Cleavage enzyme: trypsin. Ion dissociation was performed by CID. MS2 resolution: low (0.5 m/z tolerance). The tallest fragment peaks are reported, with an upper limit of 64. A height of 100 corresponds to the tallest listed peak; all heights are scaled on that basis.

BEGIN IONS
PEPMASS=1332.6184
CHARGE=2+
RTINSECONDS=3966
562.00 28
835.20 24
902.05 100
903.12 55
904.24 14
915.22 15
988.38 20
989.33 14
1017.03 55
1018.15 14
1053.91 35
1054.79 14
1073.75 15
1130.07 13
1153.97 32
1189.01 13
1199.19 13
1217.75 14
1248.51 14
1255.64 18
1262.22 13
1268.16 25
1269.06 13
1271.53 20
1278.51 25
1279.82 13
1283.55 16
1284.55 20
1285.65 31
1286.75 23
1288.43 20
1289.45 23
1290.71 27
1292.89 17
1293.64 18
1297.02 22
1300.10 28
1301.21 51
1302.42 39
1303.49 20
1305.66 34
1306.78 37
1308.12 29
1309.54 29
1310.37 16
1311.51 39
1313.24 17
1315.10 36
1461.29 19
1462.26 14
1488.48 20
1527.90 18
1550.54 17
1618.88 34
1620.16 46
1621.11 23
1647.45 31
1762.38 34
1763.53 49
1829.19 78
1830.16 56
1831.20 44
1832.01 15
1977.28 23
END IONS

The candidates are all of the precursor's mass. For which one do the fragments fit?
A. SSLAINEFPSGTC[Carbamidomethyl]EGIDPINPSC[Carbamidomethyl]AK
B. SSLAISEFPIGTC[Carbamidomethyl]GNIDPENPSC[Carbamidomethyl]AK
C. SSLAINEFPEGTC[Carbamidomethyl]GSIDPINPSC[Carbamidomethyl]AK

Final answer: B, SSLAISEFPIGTC[Carbamidomethyl]GNIDPENPSC[Carbamidomethyl]AK.

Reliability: near certain
Fragment matches:
- 562.00: y_5
- 835.20: b_8
- 902.05: y_8
- 903.12: y_8 isotope
- 1017.03: y_9
- 1018.15: y_9 isotope
- 1130.07: y_10
- 1189.01: y_22(2+)
- 1301.21: y_12
- 1461.29: y_13
- 1462.26: y_13 isotope
- 1647.45: b_16
- 1762.38: b_17